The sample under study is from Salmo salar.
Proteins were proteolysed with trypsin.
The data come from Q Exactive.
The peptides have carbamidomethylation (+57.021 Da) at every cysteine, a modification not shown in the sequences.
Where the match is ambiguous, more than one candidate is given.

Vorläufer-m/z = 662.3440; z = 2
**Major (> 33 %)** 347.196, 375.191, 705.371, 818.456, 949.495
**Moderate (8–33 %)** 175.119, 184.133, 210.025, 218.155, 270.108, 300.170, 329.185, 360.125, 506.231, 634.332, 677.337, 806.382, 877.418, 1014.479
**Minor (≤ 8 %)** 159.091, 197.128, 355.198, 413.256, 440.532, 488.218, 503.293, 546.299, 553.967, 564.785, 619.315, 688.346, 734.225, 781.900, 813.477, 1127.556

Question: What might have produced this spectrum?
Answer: PVIHAEMTGNVR
Conf.: 99%

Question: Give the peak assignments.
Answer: 1014.479 [y9], 877.418 [y8], 175.119 [y1], 806.382 [y7], 677.337 [y6], 197.128 [b2], 1127.556 [y10], 546.299 [y5]

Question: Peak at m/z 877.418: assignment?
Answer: That peak, m/z 877.418, is y8: the last 8 residues (AEMTGNVR), charge 1+.

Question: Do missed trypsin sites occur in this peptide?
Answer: It has none.

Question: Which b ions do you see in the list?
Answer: b2.

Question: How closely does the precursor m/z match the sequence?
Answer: The calculated m/z comes out at 662.3455, for an error of -2.3 ppm.